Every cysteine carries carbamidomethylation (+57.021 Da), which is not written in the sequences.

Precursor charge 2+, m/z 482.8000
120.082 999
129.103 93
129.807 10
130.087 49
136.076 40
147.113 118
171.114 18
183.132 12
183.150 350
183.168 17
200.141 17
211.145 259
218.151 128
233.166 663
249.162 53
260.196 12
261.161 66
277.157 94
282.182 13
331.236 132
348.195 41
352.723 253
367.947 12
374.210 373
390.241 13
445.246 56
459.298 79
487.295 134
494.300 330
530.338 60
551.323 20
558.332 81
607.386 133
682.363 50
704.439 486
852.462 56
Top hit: FLPIYLAK
Estimated confidence: 99%
PTMs: none
Elemental formula: C50H77N9O10
Intensity explained: 92%
Backbone bonds with an ion: 6 of 7
Precursor neutral mass: 963.585 Da
Residues the ladder does not order: F1-L2
What each peak is: y1 (147.113), y2 (218.151), y3 (331.236), y4 (494.300), y5 (607.386), y6 (704.439), y6(2+) (352.723), b2 (261.161), y1-H2O (129.103), y1-NH3 (130.087), y2-H2O (200.141), a2 (233.166), int LP-CO (183.150), int LP (211.145), int IY-CO (249.162), int IY (277.157), int YLA (348.195), int PIY (374.210), int IYL (390.241), int LPIY (487.295), int PIYLA (558.332), immonium F (120.082), immonium Y (136.076)

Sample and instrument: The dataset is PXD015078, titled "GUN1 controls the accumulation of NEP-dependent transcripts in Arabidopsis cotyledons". Derived from Arabidopsis thaliana. Recorded for this sample: strain: Col-0; genotype: wild type; material: seedlings (cotyledons); treatment: lincomycin; time: 6 days after sowing; extract: soluble protein fraction. Peptides were generated by digestion with trypsin. The peptides were measured on Q Exactive.